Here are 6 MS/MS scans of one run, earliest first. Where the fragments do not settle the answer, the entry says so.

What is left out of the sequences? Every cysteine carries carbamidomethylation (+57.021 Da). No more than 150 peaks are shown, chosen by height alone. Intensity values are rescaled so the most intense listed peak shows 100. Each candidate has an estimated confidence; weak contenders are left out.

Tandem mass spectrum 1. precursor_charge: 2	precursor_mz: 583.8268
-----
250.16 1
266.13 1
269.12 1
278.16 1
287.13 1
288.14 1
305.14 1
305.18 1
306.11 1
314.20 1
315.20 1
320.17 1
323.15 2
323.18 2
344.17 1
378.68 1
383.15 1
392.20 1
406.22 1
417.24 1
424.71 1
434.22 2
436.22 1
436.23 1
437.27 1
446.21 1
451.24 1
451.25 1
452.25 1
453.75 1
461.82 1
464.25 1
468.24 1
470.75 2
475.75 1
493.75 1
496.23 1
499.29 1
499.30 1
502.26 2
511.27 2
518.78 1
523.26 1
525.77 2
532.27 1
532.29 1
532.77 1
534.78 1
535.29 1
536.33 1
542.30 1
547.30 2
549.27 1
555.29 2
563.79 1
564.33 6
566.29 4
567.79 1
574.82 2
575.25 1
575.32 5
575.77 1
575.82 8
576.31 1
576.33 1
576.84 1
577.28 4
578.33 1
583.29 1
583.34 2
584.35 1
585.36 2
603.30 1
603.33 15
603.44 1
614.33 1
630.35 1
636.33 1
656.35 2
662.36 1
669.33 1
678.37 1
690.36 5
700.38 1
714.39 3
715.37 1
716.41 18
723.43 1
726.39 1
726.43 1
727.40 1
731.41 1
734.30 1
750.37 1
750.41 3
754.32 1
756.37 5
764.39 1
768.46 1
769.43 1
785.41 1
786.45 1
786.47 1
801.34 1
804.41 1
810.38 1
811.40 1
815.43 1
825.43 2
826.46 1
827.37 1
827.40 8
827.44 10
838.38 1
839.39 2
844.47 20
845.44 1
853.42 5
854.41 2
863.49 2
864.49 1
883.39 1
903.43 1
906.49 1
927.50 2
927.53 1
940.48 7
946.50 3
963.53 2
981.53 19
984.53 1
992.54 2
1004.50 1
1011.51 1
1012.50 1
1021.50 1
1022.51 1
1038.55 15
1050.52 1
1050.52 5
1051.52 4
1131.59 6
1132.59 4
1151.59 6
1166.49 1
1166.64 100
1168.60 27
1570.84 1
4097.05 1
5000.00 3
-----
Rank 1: KIHNAWIER [75%]
Ions assigned:
417.24 y3
603.33 y4
1038.55 y8
564.33 b5
750.41 b6
863.49 b7
992.54 b8
287.13 y2-NH3
656.35 y5-H2O
511.27 y8-NH3(2+)
547.30 b5-NH3
536.33 a5
574.82 prec-H2O(2+)
575.32 prec-NH3(2+)
1166.64 prec
864.49 b7+i

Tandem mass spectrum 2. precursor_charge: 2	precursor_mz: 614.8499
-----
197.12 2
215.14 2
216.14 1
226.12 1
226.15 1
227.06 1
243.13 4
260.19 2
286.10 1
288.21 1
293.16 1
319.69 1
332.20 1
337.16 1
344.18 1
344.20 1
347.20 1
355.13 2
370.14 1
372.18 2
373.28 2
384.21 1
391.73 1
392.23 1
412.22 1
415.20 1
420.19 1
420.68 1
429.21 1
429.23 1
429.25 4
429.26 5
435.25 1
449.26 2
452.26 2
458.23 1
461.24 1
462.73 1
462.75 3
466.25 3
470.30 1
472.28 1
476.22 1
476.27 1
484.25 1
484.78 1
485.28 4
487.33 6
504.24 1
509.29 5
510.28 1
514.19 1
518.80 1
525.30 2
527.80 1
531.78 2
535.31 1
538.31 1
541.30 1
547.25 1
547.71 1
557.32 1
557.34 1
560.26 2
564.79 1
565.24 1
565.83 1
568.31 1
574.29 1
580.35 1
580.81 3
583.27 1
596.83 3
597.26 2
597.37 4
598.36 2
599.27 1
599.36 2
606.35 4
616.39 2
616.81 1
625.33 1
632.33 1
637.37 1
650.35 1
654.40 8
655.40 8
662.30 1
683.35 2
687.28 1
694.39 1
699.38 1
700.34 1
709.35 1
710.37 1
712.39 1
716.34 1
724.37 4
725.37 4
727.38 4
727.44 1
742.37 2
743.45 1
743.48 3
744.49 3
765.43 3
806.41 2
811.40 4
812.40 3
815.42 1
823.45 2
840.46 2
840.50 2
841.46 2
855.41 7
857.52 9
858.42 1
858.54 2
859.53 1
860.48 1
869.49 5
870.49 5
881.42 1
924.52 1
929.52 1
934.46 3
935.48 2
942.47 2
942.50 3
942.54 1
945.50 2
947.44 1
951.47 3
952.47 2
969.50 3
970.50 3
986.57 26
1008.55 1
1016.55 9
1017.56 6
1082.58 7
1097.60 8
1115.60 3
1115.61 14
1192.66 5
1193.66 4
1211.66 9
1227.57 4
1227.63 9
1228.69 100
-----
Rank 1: LEENKQNLLK [98%]
Elemental formula: C53H93N15O18
Error: +2.4 ppm
Intensity explained: 44%
Order taken from the database: K5-Q6
Ions assigned:
260.19 y2
373.28 y3
487.33 y4
743.48 y6
857.52 y7
429.26 y7(2+)
986.57 y8
1115.60 y9
243.13 b2
372.18 b3
742.37 b6
969.50 b8
1082.58 b9
470.30 y4-NH3
598.36 y5-NH3
840.50 y7-NH3
484.78 y8-H2O(2+)
1097.60 y9-H2O
724.37 b6-H2O
420.19 b7-NH3(2+)
951.47 b8-H2O
215.14 a2
344.18 a3
1228.69 prec
725.37 b6-H2O+i
744.49 y6+i
952.47 b8-H2O+i
970.50 b8+i

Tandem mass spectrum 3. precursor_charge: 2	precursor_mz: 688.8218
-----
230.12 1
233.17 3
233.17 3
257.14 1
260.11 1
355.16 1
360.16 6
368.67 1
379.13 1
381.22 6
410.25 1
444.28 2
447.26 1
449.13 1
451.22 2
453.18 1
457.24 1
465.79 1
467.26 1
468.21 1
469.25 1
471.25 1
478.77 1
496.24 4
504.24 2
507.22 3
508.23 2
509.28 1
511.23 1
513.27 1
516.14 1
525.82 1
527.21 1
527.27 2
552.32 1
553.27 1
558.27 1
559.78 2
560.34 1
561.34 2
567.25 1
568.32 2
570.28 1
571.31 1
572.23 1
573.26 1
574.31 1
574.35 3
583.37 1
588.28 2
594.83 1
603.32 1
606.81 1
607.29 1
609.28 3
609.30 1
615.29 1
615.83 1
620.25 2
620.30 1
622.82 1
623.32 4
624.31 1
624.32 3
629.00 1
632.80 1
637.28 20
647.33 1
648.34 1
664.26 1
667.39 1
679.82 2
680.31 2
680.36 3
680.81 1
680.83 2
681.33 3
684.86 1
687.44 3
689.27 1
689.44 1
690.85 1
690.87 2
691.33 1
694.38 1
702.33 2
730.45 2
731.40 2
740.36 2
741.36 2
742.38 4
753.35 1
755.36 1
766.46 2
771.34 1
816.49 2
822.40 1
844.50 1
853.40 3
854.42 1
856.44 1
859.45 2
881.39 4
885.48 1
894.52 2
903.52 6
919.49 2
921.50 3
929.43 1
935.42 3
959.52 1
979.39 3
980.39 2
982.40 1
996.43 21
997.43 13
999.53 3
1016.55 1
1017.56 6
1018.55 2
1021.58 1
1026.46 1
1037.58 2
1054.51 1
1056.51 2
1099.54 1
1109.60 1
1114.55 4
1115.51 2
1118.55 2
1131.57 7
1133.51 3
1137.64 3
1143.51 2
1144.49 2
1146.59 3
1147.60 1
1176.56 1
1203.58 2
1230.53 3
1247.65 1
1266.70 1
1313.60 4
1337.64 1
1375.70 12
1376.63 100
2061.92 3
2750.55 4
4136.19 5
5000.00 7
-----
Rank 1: RYMGEPFDFSK [90%]
Elemental formula: C63H89N15O18S
Error: +4.3 ppm
Intensity explained: 44%
Order taken from the database: R1-M3, G4-E5, P6-F7
Ions assigned:
381.22 y3
496.24 y4
740.36 y6
451.22 b3
637.28 b5
881.39 b7
996.43 b8
1143.51 b9
1230.53 b10
620.25 b5-NH3
979.39 b8-NH3
609.28 a5
853.40 a7
679.82 prec-H2O(2+)
680.31 prec-NH3(2+)
1376.63 prec
680.81 prec-NH3(2+)+i
980.39 b8-NH3+i
997.43 b8+i

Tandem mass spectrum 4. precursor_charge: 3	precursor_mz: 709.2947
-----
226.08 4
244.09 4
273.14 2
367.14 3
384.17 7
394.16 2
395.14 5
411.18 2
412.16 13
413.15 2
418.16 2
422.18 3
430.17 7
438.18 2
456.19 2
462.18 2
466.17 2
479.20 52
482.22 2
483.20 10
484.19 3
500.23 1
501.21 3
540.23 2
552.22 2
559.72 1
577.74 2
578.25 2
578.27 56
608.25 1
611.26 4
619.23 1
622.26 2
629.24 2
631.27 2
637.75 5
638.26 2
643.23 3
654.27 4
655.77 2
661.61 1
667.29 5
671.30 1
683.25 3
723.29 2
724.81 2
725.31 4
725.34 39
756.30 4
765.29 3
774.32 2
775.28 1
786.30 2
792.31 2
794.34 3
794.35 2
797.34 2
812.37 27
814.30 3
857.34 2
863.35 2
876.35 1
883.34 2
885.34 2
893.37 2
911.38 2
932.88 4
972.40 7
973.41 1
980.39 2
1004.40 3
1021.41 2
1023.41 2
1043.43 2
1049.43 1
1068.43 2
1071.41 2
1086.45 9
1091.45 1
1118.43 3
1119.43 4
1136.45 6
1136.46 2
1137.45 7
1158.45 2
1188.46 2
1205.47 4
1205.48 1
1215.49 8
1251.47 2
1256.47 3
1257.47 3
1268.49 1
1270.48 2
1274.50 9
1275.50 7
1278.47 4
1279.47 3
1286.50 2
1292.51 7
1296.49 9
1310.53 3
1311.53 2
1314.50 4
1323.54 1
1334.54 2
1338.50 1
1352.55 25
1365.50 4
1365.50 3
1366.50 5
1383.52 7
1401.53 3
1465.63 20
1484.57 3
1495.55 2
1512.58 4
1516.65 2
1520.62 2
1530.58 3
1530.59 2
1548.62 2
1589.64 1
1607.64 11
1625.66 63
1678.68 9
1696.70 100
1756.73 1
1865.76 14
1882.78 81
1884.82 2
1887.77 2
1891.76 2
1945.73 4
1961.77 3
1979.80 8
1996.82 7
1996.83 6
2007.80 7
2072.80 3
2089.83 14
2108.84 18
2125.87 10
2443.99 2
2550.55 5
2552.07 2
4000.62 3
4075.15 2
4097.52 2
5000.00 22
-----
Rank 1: not identified

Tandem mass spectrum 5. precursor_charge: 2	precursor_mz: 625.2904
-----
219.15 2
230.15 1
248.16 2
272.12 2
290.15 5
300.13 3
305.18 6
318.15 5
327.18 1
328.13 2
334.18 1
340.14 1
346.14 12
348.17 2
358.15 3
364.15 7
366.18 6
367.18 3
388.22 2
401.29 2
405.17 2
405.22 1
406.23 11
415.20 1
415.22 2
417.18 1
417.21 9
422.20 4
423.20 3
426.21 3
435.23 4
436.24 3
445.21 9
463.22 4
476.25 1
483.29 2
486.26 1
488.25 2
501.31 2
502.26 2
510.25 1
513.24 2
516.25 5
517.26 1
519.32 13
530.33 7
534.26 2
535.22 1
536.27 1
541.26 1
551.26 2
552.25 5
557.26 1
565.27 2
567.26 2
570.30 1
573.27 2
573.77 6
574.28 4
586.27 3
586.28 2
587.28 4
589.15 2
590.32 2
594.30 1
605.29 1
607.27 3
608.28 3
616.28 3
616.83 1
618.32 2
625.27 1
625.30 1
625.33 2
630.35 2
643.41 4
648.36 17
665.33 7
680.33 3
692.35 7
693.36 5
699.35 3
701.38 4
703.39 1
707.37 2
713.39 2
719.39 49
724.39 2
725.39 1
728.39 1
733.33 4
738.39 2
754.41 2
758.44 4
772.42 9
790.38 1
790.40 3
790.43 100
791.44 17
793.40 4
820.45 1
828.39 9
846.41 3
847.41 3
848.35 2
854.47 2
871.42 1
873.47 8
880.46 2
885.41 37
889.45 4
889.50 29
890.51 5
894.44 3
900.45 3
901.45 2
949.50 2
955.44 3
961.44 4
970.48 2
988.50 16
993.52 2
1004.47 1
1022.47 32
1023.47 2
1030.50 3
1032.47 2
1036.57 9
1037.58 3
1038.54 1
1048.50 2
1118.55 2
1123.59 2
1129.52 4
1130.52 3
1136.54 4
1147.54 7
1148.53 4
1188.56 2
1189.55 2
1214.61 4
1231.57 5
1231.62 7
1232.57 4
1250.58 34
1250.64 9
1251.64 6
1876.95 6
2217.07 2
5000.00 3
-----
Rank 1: TCDDDIELLR [90%]
Elemental formula: C50H84N14O21S
Error: +0.5 ppm
Intensity explained: 7%
Order taken from the database: L8-R10
Ions assigned:
401.29 y3
530.33 y4
643.41 y5
758.44 y6
873.47 y7
988.50 y8
1148.53 y9
970.48 y8-H2O
589.15 b5-H2O
616.28 prec-H2O(2+)

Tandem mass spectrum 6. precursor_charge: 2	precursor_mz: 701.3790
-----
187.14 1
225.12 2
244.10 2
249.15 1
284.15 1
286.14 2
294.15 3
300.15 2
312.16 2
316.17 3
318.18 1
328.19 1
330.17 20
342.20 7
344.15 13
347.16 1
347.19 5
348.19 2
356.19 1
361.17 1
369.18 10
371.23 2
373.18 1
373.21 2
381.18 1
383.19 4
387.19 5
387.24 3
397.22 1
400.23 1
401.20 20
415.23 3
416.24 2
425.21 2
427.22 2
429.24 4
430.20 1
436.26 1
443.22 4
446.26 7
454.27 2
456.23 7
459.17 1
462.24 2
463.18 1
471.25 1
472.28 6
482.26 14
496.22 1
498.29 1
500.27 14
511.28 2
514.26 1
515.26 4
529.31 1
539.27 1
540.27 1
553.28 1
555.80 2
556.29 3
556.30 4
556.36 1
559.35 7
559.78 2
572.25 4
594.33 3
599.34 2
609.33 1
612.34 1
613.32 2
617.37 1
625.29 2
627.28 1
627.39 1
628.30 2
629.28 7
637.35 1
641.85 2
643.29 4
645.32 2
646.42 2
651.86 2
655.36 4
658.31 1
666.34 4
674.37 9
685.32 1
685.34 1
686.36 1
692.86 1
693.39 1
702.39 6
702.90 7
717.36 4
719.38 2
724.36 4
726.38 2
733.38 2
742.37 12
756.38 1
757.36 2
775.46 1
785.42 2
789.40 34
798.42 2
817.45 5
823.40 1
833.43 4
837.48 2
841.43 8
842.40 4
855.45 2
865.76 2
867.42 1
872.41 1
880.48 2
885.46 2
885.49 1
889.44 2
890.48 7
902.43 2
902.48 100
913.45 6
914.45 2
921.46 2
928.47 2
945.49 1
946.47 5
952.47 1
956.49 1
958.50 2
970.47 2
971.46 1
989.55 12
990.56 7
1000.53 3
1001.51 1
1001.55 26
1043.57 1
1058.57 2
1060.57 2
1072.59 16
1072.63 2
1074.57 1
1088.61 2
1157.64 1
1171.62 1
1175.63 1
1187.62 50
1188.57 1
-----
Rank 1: TIDAVIDDLVEAK [99%]
Elemental formula: C61H104N14O23
Error: +2.5 ppm
Intensity explained: 55%
Order taken from the database: T1-I2, E11-K13
Ions assigned:
347.19 y3
446.26 y4
559.35 y5
674.37 y6
789.40 y7
902.48 y8
1001.55 y9
1072.59 y10
1187.62 y11
330.17 b3
401.20 b4
500.27 b5
956.49 b9
429.24 y4-NH3
885.46 y8-NH3
641.85 y12-H2O(2+)
312.16 b3-H2O
383.19 b4-H2O
482.26 b5-H2O
187.14 a2
373.21 a4
472.28 a5
692.86 prec-NH3(2+)
300.15 int IDA
328.19 int VID
342.20 int LVE
344.15 int IDD

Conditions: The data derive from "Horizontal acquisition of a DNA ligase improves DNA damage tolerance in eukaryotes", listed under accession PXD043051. Sample origin: Adineta vaga. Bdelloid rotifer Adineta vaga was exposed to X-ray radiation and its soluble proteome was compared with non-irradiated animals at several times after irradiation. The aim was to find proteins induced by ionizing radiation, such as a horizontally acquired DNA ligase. The enzyme used for digestion was trypsin. Data were collected on timsTOF Pro.